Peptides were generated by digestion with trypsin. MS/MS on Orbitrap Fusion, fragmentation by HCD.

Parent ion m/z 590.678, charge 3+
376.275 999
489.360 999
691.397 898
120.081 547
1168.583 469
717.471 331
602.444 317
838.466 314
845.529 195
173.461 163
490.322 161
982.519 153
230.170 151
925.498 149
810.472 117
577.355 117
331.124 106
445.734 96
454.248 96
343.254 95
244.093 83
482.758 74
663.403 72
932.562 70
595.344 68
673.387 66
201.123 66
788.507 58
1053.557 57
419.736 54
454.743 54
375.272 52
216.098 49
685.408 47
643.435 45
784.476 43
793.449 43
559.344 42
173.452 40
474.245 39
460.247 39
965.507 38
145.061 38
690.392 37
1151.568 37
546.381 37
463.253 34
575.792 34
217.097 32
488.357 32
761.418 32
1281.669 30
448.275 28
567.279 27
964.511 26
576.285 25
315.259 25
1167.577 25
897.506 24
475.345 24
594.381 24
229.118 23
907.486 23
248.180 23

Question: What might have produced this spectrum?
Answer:
#1 (tmt)-LFSNFSGADLLK(tmt), probability 0.99

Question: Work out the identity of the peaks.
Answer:
y1 +K(tmt): 376.275
y2 +L: 489.360
y3 +L: 602.444
y4 +D: 717.471
y5 +A: 788.507
y6 +G: 845.529
y7 +S: 932.562
b1 +(tmt)-L: 343.254
b2 +F: 490.322
b3 +S: 577.355
b4 +N: 691.397
b5 +F: 838.466
b6 +S: 925.498
b7 +G: 982.519
b8 +A: 1053.557
b9 +D: 1168.583
b10 +L: 1281.669
b3-H2O: 559.344
b4-H2O: 673.387
b6-H2O: 907.486
b7-H2O: 964.511
a1: 315.259
a4: 663.403
a5: 810.472
a6: 897.506
int SG: 145.061
int DL-CO: 201.123
int SGA: 216.098
int DL: 229.118
int GAD: 244.093
int SGAD: 331.124
F immonium: 120.081
cleaved tag: 230.170

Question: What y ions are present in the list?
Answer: y1, y2, y3, y4, y5, y6 and y7.